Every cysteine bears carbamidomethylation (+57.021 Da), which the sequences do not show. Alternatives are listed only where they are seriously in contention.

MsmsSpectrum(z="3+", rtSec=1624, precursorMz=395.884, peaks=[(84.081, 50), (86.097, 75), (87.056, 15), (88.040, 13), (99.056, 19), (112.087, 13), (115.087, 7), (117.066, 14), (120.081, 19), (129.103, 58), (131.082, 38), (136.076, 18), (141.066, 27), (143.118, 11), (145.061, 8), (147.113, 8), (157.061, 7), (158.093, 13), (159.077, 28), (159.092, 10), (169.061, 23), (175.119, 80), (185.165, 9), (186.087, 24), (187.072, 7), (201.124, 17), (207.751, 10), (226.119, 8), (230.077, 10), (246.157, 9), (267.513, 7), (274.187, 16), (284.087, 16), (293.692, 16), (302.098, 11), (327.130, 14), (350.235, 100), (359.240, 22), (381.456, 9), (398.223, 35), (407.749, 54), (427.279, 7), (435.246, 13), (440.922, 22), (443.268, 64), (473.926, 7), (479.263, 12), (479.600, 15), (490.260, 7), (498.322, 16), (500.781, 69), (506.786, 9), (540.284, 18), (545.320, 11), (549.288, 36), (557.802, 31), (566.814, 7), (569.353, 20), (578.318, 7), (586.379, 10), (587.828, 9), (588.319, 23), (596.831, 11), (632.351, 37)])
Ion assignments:
  86.097 immonium L/I
  87.056 immonium N
  88.040 immonium D
  112.087 immonium R-NH3
  158.093 a2
  159.077 int DA-CO
  169.061 b2-NH3
  175.119 y1
  186.087 b2
  187.072 int DA
  230.077 int ND
  284.087 b3-NH3
  293.692 y5++
  302.098 int DAD
  350.235 y6++
  407.749 y7++
  427.279 y3-NH3
  443.268 y8++
  500.781 y9++
  549.288 y10-NH3++
  557.802 y10++
  569.353 y5-NH3
  586.379 y5
Proposed peptide: ANDADLAALRR
Estimated confidence: 0.99
Also possible: none close
Mods: none
Elemental formula: C48H84N18O17
Calculated monoisotopic mass: 1184.6262 Da
Cleavages seen: 7 of 10
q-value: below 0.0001
Measured neutral mass: 1184.630 Da
Order not shown by the fragments: A7-R10

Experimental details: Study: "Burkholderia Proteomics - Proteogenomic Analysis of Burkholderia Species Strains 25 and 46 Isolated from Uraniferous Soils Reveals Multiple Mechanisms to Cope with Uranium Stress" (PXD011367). Sample: Burkholderia sp. H5.7(2011). Experimental condition: strain: SRS-46; genome: SAMN08567954; material: cells; treatment: uranyl nitrate; dose: 1000 µM uranium; time: 1 day; medium: 4 M medium with 0.04% yeast extract. The digest was prepared with trypsin. Instrument used: Q Exactive.